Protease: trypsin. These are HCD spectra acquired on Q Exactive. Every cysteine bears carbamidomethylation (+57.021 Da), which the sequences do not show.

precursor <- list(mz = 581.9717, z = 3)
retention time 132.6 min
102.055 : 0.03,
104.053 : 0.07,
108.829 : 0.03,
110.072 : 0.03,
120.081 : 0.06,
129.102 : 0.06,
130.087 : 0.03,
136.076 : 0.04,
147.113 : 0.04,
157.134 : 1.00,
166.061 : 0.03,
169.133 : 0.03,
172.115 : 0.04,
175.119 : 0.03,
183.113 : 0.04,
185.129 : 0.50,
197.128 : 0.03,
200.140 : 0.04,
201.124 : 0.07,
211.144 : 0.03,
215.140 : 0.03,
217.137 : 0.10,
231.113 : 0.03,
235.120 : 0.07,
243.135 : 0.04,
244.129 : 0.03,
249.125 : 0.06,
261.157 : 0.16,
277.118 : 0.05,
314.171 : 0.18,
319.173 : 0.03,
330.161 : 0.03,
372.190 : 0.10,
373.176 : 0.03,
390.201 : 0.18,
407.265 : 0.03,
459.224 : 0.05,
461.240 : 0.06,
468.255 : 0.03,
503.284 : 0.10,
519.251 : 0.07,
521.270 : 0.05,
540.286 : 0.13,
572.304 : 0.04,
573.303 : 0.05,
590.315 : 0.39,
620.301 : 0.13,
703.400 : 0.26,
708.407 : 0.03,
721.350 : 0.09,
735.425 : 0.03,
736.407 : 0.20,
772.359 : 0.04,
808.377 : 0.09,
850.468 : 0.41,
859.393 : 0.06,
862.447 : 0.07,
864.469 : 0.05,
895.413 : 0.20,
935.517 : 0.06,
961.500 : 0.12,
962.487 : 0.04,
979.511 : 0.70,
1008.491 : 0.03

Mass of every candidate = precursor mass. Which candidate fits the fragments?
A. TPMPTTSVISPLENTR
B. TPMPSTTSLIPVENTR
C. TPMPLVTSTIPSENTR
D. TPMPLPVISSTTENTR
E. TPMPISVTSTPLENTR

The answer is D.

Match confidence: firm
Marked peaks: 736.407 (b(7)), 895.413 (y(8)), 620.301 (y(5)), 540.286 (b(5)), 808.377 (y(7)), 721.350 (y(6)), 519.251 (y(4)), 104.053 (immonium M), 102.055 (immonium E), 175.119 (y(1)), 708.407 (a(7)), 1008.491 (y(9))